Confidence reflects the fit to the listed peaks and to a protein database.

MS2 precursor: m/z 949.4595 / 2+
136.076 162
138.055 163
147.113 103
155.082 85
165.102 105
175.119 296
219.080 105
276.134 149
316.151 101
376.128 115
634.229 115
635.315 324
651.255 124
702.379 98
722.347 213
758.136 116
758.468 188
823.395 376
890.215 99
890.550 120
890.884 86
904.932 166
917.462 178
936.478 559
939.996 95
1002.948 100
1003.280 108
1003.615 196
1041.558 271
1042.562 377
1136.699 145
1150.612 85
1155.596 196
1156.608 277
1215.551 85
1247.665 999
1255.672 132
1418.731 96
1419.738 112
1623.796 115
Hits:
1. FQGGNM[Oxidation]PTIITSPFTDR, probability 99%
Molecular formula: C83H128N22O27S | Monoisotopic mass: 1896.9040 Da | Mass error: +0.2 ppm | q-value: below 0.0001 | Organism: Drosophila melanogaster | Precursor neutral mass: 1896.904 Da | Order not shown by the fragments: F1-Q2, G3-M6, T8-I9, P13-D16
Interpreted peaks: 175.119 (y1) | 276.134 (b2) | 376.128 (int GGNM[Oxidation]) | 634.229 (b6-NH3) | 635.315 (y5) | 651.255 (b6) | 722.347 (y6) | 823.395 (y7) | 917.462 (parent-CH4SO^2) | 936.478 (y8) | 1150.612 (y10) | 1247.665 (y11)

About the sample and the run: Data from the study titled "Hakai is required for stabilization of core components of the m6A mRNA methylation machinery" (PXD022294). Species: Drosophila melanogaster. The proteins had been digested by trypsin. Setup: Q Exactive Plus, HCD.